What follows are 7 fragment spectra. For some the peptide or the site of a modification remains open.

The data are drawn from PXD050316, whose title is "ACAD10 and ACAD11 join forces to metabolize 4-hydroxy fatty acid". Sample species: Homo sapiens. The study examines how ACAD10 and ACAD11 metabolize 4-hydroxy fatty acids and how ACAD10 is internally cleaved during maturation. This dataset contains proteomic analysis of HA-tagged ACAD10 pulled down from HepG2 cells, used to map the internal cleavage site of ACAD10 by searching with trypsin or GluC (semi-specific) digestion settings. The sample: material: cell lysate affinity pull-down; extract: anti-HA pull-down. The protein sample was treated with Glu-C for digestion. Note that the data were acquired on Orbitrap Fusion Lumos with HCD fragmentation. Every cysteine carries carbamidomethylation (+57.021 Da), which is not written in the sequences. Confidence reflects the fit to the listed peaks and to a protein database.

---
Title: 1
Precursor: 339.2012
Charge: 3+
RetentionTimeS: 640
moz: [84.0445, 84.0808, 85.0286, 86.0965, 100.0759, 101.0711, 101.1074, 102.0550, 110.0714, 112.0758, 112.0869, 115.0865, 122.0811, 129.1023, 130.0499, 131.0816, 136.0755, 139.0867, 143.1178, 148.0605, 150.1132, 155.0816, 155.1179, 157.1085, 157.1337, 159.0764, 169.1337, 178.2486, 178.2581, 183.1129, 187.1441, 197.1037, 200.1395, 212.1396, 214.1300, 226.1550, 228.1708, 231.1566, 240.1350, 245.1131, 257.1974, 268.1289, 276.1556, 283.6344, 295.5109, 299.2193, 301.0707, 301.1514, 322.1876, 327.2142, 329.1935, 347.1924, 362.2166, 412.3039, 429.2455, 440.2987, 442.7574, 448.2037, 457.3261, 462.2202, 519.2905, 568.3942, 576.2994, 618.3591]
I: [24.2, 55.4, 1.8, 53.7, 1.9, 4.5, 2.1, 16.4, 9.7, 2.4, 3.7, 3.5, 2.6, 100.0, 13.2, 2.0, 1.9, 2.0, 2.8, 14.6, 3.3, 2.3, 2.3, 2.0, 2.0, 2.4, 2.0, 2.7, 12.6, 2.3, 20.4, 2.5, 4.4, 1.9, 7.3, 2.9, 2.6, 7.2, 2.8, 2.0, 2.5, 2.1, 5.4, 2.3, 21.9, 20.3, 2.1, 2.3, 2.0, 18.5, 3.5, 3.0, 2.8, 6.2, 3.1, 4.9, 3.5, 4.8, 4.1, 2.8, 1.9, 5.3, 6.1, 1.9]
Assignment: RGILKKGDE (very strong, 99%)
Modified residues: none | Formula: C43H78N14O14 | Bond coverage: 5 of 8 | Order not shown by the fragments: R1-G2, K6-D8
Fragment ions:
84.0445: Imm-E-H2O
84.0808: Imm-K-NH3
86.0965: Imm-L/I
101.1074: Imm-K
102.0550: Imm-E
112.0869: Imm-R-NH3
130.0499: y1-H2O
148.0605: y1
197.1037: b2-NH3
212.1396: b4-NH3²⁺
214.1300: b2
299.2193: a3
301.1514: KGD internal
327.2142: b3
412.3039: a4
429.2455: KKGD internal
440.2987: b4
448.2037: y4
568.3942: b5
576.2994: y5

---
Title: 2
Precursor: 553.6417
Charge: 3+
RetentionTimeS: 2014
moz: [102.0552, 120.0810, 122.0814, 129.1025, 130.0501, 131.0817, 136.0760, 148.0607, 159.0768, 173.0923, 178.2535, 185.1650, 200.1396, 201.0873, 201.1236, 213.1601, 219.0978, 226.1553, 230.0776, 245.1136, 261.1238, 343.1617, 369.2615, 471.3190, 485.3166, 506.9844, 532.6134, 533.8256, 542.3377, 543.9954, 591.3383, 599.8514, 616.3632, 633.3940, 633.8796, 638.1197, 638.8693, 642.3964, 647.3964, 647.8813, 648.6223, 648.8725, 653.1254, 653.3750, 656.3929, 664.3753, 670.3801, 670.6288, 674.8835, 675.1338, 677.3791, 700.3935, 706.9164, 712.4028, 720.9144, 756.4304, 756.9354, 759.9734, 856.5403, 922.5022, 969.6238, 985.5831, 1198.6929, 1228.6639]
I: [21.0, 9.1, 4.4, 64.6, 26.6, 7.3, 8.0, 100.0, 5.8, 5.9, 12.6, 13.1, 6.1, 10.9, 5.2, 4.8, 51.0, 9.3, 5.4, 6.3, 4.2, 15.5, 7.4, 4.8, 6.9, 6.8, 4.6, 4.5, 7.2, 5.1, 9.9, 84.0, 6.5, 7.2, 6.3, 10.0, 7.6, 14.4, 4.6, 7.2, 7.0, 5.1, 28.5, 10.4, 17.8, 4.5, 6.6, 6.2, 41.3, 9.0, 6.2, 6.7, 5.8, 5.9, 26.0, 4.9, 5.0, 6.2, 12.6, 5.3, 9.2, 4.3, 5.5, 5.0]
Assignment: LVRKPYVLNDLEAE (very strong, 99%)
Modified residues: none | Formula: C75H123N19O23 | Bond coverage: 9 of 13 | Order not shown by the fragments: L1-V2, K4-V7
Fragment ions:
102.0552: Imm-E
130.0501: y1-H2O
136.0760: Imm-Y
148.0607: y1
185.1650: a2
201.0873: y2-H2O
213.1601: b2
219.0978: y2
226.1553: KP internal
230.0776: ND internal
261.1238: PY internal
343.1617: LND internal
369.2615: b3
485.3166: b8²⁺
533.8256: b9-NH3²⁺
542.3377: b9²⁺
591.3383: b10-NH3²⁺
599.8514: b10²⁺
647.8813: b11-NH3²⁺
656.3929: b11²⁺
712.4028: b12-NH3²⁺
720.9144: b12²⁺
756.4304: b13²⁺
756.9354: b13²⁺ iso1
856.5403: b7
969.6238: b8
1198.6929: b10

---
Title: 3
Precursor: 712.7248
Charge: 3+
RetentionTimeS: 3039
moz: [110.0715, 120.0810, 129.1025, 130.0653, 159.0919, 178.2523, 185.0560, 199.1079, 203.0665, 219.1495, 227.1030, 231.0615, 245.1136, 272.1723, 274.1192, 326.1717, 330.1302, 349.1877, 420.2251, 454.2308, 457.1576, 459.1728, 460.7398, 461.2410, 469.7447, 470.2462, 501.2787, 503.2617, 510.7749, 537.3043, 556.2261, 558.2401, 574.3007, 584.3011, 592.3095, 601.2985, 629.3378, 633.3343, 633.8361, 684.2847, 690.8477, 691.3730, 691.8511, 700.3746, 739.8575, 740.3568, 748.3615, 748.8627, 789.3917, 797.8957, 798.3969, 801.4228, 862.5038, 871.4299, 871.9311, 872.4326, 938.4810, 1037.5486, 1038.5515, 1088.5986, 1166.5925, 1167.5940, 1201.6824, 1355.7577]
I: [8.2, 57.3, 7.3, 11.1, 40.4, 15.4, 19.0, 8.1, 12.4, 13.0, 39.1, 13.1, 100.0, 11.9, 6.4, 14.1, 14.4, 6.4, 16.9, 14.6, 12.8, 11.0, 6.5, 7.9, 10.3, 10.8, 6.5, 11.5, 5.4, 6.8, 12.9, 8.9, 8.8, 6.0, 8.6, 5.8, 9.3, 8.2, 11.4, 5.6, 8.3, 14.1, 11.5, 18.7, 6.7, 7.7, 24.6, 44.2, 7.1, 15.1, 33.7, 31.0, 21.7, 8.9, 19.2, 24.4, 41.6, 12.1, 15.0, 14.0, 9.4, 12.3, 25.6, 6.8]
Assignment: LPGPLSTPVPELPGPPATAVPE (weak, 60%)
Fragment ions:
227.1030: y2-H2O
245.1136: y2
326.1717: y3-H2O
349.1877: PGPP internal
420.2251: PGPPA internal
537.3043: PPATAV internal
862.5038: b9
1088.5986: b11
1201.6824: b12
1355.7577: b14

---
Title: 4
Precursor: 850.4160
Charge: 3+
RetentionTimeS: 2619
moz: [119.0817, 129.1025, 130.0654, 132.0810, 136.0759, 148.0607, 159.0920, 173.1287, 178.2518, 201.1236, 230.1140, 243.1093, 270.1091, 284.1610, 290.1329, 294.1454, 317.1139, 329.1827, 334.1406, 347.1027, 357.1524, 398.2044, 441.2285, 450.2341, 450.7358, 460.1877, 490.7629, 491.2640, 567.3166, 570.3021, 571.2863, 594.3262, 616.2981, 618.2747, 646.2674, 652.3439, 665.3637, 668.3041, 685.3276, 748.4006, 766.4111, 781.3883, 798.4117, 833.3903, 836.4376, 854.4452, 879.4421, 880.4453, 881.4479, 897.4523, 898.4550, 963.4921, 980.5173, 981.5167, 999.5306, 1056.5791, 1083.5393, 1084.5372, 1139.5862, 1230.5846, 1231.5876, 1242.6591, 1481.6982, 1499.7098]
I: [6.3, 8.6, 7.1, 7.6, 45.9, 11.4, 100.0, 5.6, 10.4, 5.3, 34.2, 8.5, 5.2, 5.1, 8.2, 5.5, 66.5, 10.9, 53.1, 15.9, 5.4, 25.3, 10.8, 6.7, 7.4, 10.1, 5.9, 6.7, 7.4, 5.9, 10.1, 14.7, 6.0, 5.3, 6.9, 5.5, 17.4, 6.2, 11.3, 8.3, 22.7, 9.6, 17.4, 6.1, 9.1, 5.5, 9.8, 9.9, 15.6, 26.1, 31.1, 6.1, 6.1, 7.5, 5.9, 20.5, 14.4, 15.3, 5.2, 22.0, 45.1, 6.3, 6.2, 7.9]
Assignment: TQVNQNITVTGYPGDKPVATMWE (strong, 90%)
Modified residues: none | Formula: C112H173N29O37S | Bond coverage: 9 of 22 | Order not shown by the fragments: T1-Q2, N4-Q5, T8-Y12, P13-K16, P17-M21
Fragment ions:
136.0759: Imm-Y
148.0607: y1
159.0920: Imm-W
173.1287: TV-CO internal
201.1236: TV internal
230.1140: b2
243.1093: NQ internal
270.1091: PGD internal
329.1827: b3
334.1406: y2
357.1524: NQN internal
398.2044: PGDK internal
571.2863: b5
594.3262: PGDKPV internal
668.3041: b6-NH3
685.3276: b6
781.3883: b7-NH3
798.4117: b7
833.3903: y7
881.4479: b8-H2O
898.4550: b17-H2O²⁺
980.5173: b9-H2O
981.5167: b9-H2O iso1
1230.5846: y11

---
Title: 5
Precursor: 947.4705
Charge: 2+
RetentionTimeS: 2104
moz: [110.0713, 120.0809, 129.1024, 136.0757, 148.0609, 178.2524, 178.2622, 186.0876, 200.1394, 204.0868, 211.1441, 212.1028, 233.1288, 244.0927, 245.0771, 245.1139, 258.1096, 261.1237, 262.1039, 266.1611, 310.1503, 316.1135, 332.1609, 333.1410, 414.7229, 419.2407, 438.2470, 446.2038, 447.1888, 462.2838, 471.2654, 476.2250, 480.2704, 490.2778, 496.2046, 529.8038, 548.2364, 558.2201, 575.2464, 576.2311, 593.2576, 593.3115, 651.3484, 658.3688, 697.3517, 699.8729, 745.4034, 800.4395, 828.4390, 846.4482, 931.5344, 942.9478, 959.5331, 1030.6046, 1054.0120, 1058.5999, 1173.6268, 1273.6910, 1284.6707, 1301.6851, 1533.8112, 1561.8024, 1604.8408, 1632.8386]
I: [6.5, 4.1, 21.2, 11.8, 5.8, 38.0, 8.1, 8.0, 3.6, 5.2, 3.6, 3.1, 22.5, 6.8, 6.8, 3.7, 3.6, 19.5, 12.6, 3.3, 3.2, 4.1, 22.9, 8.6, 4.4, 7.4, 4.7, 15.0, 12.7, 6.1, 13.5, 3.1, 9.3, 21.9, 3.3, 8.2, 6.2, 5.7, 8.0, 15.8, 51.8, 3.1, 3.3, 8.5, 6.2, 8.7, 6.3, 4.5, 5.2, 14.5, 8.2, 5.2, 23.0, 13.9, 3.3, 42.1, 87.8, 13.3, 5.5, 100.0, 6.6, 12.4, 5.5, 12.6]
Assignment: RVYAPASTLVDQPYANE (very strong, 99%)
Modified residues: none | Formula: C84H128N22O28 | Bond coverage: 13 of 16 | Order not shown by the fragments: R1-Y3, P5-A6
Fragment ions:
136.0757: Imm-Y
148.0609: y1
186.0876: AN internal
233.1288: PY-CO internal
244.0927: y2-H2O
245.0771: y2-NH3
261.1237: PY internal
262.1039: y2
316.1135: y3-NH3
332.1609: YAP internal
333.1410: y3
414.7229: b8-H2O²⁺
419.2407: b3
446.2038: PYAN internal
462.2838: a4
471.2654: b9-H2O²⁺
480.2704: b9²⁺
490.2778: b4
496.2046: y4
529.8038: b10²⁺
575.2464: y5-H2O
576.2311: y5-NH3
593.2576: y5
651.3484: b12²⁺
658.3688: b6
699.8729: b13²⁺
745.4034: b7
828.4390: b8-H2O
846.4482: b8
931.5344: a9
959.5331: b9
1030.6046: a10
1058.5999: b10
1173.6268: b11
1273.6910: a12
1284.6707: b12-NH3
1301.6851: b12
1533.8112: a14
1561.8024: b14
1604.8408: a15
1632.8386: b15

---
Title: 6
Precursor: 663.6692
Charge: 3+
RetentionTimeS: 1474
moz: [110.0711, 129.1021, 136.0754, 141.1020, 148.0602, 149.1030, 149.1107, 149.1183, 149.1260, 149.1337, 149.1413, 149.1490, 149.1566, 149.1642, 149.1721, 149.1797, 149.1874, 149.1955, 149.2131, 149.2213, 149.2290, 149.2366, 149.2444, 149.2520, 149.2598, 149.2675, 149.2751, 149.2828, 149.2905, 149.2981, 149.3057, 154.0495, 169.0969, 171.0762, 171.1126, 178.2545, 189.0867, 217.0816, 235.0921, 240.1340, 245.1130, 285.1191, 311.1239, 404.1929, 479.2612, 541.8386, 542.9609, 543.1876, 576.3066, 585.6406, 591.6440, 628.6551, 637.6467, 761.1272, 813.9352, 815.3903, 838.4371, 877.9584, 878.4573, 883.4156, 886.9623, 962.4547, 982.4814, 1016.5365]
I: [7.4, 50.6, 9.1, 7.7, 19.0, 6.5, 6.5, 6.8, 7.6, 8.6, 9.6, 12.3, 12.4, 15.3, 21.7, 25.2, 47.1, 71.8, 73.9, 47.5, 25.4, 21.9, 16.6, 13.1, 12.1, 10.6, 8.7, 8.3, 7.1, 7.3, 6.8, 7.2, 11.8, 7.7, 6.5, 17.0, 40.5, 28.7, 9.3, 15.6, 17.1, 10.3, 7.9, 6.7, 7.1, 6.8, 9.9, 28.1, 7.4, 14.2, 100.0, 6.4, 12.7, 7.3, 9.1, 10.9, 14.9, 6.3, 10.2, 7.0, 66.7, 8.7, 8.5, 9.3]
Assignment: SEPSEKIQKFTKDVSHE (strong, 90%)
Modified residues: none | Formula: C86H137N23O31 | Bond coverage: 6 of 16 | Order not shown by the fragments: S1-E2, S4-K9, T11-S15
Fragment ions:
110.0711: Imm-H
148.0602: y1
189.0867: a2
217.0816: b2
285.1191: y2
591.6440: y15³⁺
815.3903: y7
838.4371: y14²⁺
877.9584: y15-H2O²⁺
878.4573: y15-H2O²⁺ iso1
886.9623: y15²⁺
962.4547: y8

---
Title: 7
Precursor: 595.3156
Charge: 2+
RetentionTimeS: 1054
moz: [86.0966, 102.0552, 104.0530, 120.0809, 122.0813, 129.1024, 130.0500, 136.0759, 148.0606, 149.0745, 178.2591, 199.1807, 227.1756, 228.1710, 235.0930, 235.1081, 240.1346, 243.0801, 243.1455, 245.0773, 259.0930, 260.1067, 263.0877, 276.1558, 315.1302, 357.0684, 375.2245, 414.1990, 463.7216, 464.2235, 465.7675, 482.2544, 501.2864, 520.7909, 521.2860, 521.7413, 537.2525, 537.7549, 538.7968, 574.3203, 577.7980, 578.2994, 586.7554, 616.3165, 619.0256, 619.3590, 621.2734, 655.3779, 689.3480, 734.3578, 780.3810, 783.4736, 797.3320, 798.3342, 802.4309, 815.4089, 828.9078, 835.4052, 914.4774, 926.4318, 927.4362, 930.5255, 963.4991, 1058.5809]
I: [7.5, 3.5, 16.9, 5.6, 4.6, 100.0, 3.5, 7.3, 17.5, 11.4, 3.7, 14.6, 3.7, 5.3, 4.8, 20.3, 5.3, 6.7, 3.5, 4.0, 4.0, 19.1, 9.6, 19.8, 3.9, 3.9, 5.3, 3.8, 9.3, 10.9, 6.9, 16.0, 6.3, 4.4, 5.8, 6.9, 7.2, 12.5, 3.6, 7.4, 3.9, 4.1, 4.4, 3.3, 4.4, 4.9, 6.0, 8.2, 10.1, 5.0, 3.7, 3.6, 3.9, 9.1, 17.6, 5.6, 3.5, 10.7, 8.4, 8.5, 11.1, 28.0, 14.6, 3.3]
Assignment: MQKLDAQVKE (very strong, 99%)
Modified residues: none | Formula: C50H88N14O17S | Bond coverage: 8 of 9 | Order not shown by the fragments: A6-Q7
Fragment ions:
86.0966: Imm-L/I
102.0552: Imm-E
104.0530: Imm-M
130.0500: y1-H2O
148.0606: y1
243.0801: b2-NH3
260.1067: b2
276.1558: y2
315.1302: DAQ internal
375.2245: y3
414.1990: DAQV internal
465.7675: y8²⁺
501.2864: b4
520.7909: y9-H2O²⁺
521.2860: y9-NH3²⁺
574.3203: y5
616.3165: b5
689.3480: y6
802.4309: y7
815.4089: b7
914.4774: b8
930.5255: y8
1058.5809: y9